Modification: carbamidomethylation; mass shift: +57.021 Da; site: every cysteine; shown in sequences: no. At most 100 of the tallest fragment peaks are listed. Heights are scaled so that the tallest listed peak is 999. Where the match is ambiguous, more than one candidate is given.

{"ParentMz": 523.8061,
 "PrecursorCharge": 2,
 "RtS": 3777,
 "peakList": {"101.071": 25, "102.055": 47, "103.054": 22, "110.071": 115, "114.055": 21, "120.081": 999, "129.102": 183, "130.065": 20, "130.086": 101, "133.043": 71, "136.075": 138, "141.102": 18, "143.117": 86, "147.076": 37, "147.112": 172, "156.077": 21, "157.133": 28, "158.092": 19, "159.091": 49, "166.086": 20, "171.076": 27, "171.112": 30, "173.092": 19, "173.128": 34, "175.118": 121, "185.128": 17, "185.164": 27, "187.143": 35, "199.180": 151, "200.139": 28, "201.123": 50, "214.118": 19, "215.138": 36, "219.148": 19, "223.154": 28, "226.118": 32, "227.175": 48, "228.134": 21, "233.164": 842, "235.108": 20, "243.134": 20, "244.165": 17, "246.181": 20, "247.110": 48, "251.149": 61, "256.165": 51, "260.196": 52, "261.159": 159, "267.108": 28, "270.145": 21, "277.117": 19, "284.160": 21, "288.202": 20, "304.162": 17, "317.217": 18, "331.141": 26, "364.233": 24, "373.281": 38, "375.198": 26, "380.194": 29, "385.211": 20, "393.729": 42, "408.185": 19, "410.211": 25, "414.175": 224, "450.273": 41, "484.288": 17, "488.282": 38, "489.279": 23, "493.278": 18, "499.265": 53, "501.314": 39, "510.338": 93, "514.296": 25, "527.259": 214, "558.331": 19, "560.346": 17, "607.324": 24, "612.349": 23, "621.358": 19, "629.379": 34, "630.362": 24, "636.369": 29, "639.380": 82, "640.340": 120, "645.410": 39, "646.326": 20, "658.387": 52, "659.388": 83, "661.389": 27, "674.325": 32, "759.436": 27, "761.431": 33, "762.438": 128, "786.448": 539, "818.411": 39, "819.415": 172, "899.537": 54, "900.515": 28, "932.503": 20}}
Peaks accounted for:
147.112  y1+
260.196  y2+
373.281  y3+
510.338  y4+
639.380  y5+
786.448  y6+
393.729  y6++
899.537  y7+
450.273  y7++
261.159  b2+
674.325  b5+
129.102  y1-H2O+
130.086  y1-NH3+
233.164  a2+
199.180  II-CO internal
223.154  HI-CO internal
227.175  II internal
251.149  HI internal
267.108  EH internal
277.117  FE internal
364.233  HII internal
380.194  EHI internal
414.175  FEH internal
493.278  EHII internal
527.259  IFEH internal
102.055  E immonium
110.071  H immonium
120.081  F immonium
Sequence: FIFEHIIK
How sure: near certain
Mods: none
Elemental formula: C53H79N11O11
Theoretical neutral mass: 1045.5961 Da
Precursor mass error: +1.5 ppm
Bonds covered: 7 of 7
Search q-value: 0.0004
From protein: Syntenin-1 (SDCBP, O00560)
Position in protein: 273-280
Observed mass: 1045.598 Da
Specificity: one end was not made by the enzyme
Residues whose order the peaks leave open: none

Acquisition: organism=Homo sapiens. The sample: material: cells; treatment: bait: FLAG-S-USP46; extract: tandem affinity purification (anti-FLAG then S-protein). Proteolytic enzyme: trypsin. Peptides were fragmented with HCD and the spectra were recorded on Q Exactive.